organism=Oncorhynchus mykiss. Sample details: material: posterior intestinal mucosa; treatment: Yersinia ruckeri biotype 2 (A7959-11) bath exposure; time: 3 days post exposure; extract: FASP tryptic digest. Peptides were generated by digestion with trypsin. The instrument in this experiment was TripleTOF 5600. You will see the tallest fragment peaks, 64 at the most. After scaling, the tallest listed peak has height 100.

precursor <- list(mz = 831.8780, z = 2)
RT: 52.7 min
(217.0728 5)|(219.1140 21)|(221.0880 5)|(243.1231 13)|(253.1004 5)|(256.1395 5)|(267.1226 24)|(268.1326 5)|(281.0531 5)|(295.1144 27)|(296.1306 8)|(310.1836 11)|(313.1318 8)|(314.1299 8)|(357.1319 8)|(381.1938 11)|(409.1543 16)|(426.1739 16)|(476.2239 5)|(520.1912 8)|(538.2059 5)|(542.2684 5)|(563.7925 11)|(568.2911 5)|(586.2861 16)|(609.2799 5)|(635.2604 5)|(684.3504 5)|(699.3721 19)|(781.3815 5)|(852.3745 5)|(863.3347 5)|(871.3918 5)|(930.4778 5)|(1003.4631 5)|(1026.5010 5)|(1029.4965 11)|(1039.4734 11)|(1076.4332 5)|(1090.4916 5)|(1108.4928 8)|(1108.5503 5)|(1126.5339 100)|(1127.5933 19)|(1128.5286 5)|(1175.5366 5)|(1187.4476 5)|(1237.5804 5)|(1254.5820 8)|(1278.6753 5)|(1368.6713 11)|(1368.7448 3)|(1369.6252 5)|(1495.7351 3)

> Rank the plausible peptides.
YMNQPSENLEFYK
P(correct): 99%

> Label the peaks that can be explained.
b2 295.1144, b3 409.1543, b4-NH3 520.1912, y4 586.2861, y5 699.3721, y8 1029.4965, y9-H2O 1108.5503, y9 1126.5339, y10-NH3 1237.5804, y10 1254.5820